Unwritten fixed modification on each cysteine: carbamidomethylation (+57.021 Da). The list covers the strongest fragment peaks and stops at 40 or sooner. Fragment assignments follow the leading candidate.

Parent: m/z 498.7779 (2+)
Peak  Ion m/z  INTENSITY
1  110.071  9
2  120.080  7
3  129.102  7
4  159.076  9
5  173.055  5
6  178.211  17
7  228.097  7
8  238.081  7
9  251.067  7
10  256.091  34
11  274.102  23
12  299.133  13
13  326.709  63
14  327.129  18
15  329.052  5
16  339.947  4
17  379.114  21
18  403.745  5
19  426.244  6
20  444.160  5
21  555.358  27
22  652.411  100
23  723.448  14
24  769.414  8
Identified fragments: 555.358 [y5+], 652.411 [y6+], 326.709 [y6++], 723.448 [y7+], 173.055 [b2+], 274.102 [b3+], 403.745 [y8-H2O++], 256.091 [b3-H2O+], 327.129 [b4-H2O+], 159.076 [internal GT]
Peptide: DGTAPPLLGR
Estimated probability: 0.90
Calculated monoisotopic mass: 995.5400 Da | Precursor mass error: +1.3 ppm | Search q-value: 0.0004 | Observed mass: 995.541 Da | Residues the ladder does not order: D1-G2, P6-R10

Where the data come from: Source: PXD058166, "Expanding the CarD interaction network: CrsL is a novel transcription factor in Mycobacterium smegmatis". Taxonomy: Mycolicibacterium smegmatis. Sample details: material: cells; genotype: ApeB-FLAG; treatment: anhydrotetracycline induction; dose: 10 ng/mL anhydrotetracycline; time: stationary phase (24 h); medium: Middlebrook 7H9 with 0.2% glycerol and 0.05% Tween 80; extract: anti-FLAG immunoprecipitation eluate. Proteolysis: trypsin. Which instrument and fragmentation? Orbitrap Fusion Lumos and HCD.